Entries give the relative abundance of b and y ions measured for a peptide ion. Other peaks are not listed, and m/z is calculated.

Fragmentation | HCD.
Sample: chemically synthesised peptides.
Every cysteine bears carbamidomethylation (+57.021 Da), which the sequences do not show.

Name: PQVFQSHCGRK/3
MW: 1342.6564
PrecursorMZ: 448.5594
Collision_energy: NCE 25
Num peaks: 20
147.113 1 y1
226.119 31 b2
325.187 10 b3
329.166 6 y5++
360.235 5 y3
372.682 4 y6++
412.706 4 b7++
436.711 5 y7++
472.255 3 b4
492.721 2 b8++
510.246 34 y8++
520.266 17 y4
559.780 100 y9++
600.314 3 b5
623.809 46 y10++
657.325 7 y5
687.346 2 b6
744.357 8 y6
872.416 3 y7
1019.484 2 y8

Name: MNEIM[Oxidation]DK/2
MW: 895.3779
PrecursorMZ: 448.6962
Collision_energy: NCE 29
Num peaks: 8
147.113 35 y1
246.091 26 b2
262.140 16 y2
375.133 8 b3
409.175 44 y3
522.259 34 y4
651.302 53 y5
765.345 100 y6

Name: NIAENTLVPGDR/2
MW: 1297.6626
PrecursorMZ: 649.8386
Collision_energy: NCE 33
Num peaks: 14
175.119 36 y1
228.134 50 b2
299.171 21 b3
428.214 6 b4
444.220 100 y4
542.257 5 b5
543.289 33 y5
643.305 7 b6
656.373 23 y6
757.420 16 y7
855.457 5 b8
871.463 33 y8
1000.506 28 y9
1071.543 60 y10

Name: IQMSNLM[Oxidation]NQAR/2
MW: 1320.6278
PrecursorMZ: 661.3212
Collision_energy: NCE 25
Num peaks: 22
175.119 7 y1
242.150 88 b2
246.156 7 y2
373.190 10 b3
374.215 4 y3
431.714 1 y7++
460.222 3 b4
475.230 2 y8++
488.258 11 y4
540.750 11 y9++
574.265 3 b5
604.779 17 y10++
635.293 26 y5
687.349 2 b6
748.377 11 y6
834.385 1 b7
862.420 17 y7
949.452 41 y8
1076.486 1 b9
1080.492 100 y9
1147.523 1 b10
1208.551 2 y10

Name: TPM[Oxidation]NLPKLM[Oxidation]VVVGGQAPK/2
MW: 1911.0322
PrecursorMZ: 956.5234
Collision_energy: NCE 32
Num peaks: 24
147.113 21 y1
199.108 8 b2
244.166 100 y2
315.203 28 y3
460.186 37 b4
500.283 9 y5
557.304 33 y6
573.270 43 b5
628.841 6 b11++
656.373 22 y7
670.392 23 y13++
755.441 16 y8
783.955 6 y15++
834.944 7 b16++
854.509 7 y9
857.473 5 y16++
906.000 9 y17++
911.502 11 b8
1001.545 9 y10
1058.537 6 b9
1114.629 5 y11
1242.724 8 y12
1256.674 5 b11
1339.777 73 y13

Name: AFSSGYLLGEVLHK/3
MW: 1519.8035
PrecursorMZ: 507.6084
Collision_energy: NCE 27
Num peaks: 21
147.113 7 y1
219.113 33 b2
284.172 15 y2
306.145 3 b3
341.698 5 y6++
397.256 9 y3
398.240 9 y7++
454.782 5 y8++
496.324 10 y4
564.824 18 y10++
608.340 19 y11++
613.262 3 b6
625.367 9 y5
651.856 100 y12++
682.388 92 y6
725.390 11 y13++
726.346 2 b7
795.472 61 y7
908.556 29 y8
1071.620 3 y9
1128.641 6 y10

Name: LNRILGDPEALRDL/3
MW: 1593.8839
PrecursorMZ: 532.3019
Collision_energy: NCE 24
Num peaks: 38
132.102 1 y1
228.134 1 b2
247.129 1 y2
249.163 1 b4++
258.661 1 y4++
294.179 2 y5++
305.705 3 b5++
334.216 1 b6++
358.701 1 y6++
384.235 2 b3
391.730 20 b7++
403.230 6 y3
407.227 100 y7++
440.256 4 b8++
464.740 2 y8++
493.251 1 y9++
497.319 4 b4
504.777 10 b9++
516.314 13 y4
540.296 4 b10++
549.793 1 y10++
587.351 25 y5
596.838 1 b11++
606.335 1 y11++
610.404 4 b5
667.425 3 b6
674.888 1 b12++
684.386 1 y12++
716.394 7 y6
732.402 2 b13++
741.407 2 y13++
782.452 33 b7
813.446 10 y7
879.505 1 b8
928.473 1 y8
985.495 2 y9
1008.547 1 b9
1079.584 1 b10

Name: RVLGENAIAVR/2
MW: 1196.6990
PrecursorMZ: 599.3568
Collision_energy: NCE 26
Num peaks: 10
175.119 83 y1
462.767 24 b9++
555.325 22 b5
643.389 24 y6
829.453 18 y8
853.489 25 b8
924.526 36 b9
942.537 28 y9
1023.595 100 b10
1041.605 50 y10

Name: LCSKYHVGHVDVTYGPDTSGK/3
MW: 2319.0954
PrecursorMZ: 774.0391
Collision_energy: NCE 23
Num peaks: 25
147.113 11 y1
274.122 38 b2
392.214 25 y4
541.764 52 b9++
591.298 82 b10++
604.294 13 y6
648.811 78 b11++
661.315 46 y7
688.328 24 y13++
698.346 56 b12++
716.839 26 y14++
748.869 24 b13++
766.373 24 y15++
824.378 38 y8
830.401 39 b14++
834.902 14 y16++
858.912 20 b15++
888.440 14 b7
916.434 36 y17++
925.426 50 y9
964.952 13 b17++
1023.998 67 y19++
1024.495 100 y10
1139.521 41 y11
1238.590 15 y12

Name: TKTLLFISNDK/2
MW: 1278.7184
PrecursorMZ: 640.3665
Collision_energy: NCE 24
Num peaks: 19
147.113 4 y1
230.150 69 b2
262.140 2 y2
331.198 15 b3
376.183 6 y3
444.282 14 b4
463.215 23 y4
557.366 21 b5
576.299 19 y5
589.843 11 y10++
704.434 9 b6
723.367 49 y6
817.518 11 b7
836.451 33 y7
904.550 2 b8
949.535 28 y8
1018.593 1 b9
1050.583 100 y9
1133.620 4 b10